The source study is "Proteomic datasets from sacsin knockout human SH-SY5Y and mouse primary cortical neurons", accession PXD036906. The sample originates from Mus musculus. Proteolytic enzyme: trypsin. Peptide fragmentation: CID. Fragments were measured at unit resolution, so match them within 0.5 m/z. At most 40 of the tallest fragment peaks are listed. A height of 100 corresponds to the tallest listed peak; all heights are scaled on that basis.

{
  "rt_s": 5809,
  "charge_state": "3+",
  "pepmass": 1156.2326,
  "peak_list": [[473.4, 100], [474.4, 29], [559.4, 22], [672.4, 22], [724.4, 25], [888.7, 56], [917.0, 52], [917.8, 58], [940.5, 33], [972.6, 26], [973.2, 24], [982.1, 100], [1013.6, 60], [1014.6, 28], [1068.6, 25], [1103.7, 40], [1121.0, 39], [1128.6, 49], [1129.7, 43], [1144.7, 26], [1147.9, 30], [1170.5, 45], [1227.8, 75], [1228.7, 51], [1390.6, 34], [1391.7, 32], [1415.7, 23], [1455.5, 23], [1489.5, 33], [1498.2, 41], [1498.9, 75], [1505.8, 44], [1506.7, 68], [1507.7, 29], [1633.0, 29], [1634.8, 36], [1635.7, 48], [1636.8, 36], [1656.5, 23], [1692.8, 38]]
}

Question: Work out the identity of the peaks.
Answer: y2 +PK[TMT6plex] (473.4) | y4 +NH (724.4) | y6 +TD (940.5) | y7 +Q (1068.6) | y13++ (888.7) | y14++ +G (917.0) | y18++ (1170.5) | b3 +[TMT6plex]-SIE (559.4) | b4 +I (672.4) | b7 +QNV (1013.6) | b8 +D (1128.6) | b10 +VY (1390.6) | b11 +D (1505.8) | b12 +E (1634.8) | b24++ (1498.2) | y15-H2O++ (972.6) | y19++ or b9 (1227.8) | y2 iso1 (474.4) | b7 iso1 (1014.6) | b8 iso1 (1129.7) | b10 iso1 (1391.7)

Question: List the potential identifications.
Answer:
- [TMT6plex]-SIEIQNVDVYDEGPYTC[Carbamidomethyl]SVQTDNHPK[TMT6plex]: 0.99

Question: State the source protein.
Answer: Neurotrimin (Ntm, Q99PJ0), residues 99 to 124.